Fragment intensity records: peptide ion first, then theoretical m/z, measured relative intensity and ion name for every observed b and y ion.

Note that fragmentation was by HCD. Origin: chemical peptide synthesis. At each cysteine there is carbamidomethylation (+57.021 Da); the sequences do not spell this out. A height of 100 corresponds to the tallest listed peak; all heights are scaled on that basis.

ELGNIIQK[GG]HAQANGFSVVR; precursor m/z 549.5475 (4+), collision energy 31
• 175.119 <11> [y1+]
• 230.648 <3> [y4++]
• 243.134 <4> [b2+]
• 274.187 <27> [y2+]
• 304.182 <3> [y5++]
• 373.256 <25> [y3+]
• 414.198 <2> [b4+]
• 460.288 <100> [y4+]
• 511.271 <1> [b13+++]
• 527.282 <3> [b5+]
• 556.969 <1> [y14+++]
• 574.315 <1> [b9++]
• 579.301 <2> [b15+++]
• 593.310 <3> [y11++]
• 594.664 <1> [y15+++]
• 607.356 <10> [y5+]
• 609.833 <1> [b10++]
• 651.685 <4> [y17+++]
• 664.378 <13> [y6+]
• 673.862 <2> [b11++]
• 674.357 <2> [b18+++]
• 709.381 <2> [b12++]
• 714.379 <5> [y12++]
• 766.402 <2> [b13++]
• 778.421 <11> [y7+]
• 794.913 <3> [b14++]
• 834.950 <8> [y14++]
• 849.458 <3> [y8+]
• 891.492 <4> [y15++]
• 977.516 <1> [y9+]
• 1185.612 <1> [y11+]

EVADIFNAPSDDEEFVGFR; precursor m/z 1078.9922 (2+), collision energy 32
• 175.119 <8> [y1+]
• 229.118 <13> [b2+]
• 300.155 <11> [b3+]
• 322.187 <2> [y2+]
• 379.209 <16> [y3+]
• 415.182 <25> [b4+]
• 478.277 <6> [y4+]
• 528.266 <7> [b5+]
• 625.346 <8> [y5+]
• 649.288 <5> [y11++]
• 675.335 <3> [b6+]
• 684.807 <1> [y12++]
• 754.388 <6> [y6+]
• 789.378 <1> [b7+]
• 860.415 <5> [b8+]
• 883.431 <15> [y7+]
• 998.458 <14> [y8+]
• 1113.485 <4> [y9+]
• 1200.517 <6> [y10+]
• 1297.570 <100> [y11+]
• 1368.607 <24> [y12+]
• 1482.650 <21> [y13+]
• 1629.718 <23> [y14+]
• 1742.802 <2> [y15+]

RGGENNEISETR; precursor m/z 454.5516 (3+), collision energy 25
• 175.119 <2> [y1+]
• 214.130 <2> [b2+]
• 246.624 <3> [y4++]
• 271.151 <4> [b3+]
• 276.167 <13> [y2+]
• 303.166 <4> [y5++]
• 314.644 <8> [b6++]
• 379.165 <14> [b7++]
• 400.194 <8> [b4+]
• 405.209 <8> [y3+]
• 492.241 <100> [y4+]
• 514.237 <17> [b5+]
• 605.325 <55> [y5+]
• 628.280 <31> [b6+]
• 734.368 <6> [y6+]
• 757.322 <40> [b7+]
• 870.406 <1> [b8+]

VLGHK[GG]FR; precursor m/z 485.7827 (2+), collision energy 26
• 175.119 <8> [y1+]
• 213.160 <13> [b2+]
• 270.181 <6> [b3+]
• 322.187 <12> [y2+]
• 351.196 <32> [y4++]
• 379.706 <89> [y5++]
• 407.240 <7> [b4+]
• 436.248 <58> [y6++]
• 564.325 <28> [y3+]
• 701.384 <10> [y4+]
• 758.406 <100> [y5+]
• 871.490 <10> [y6+]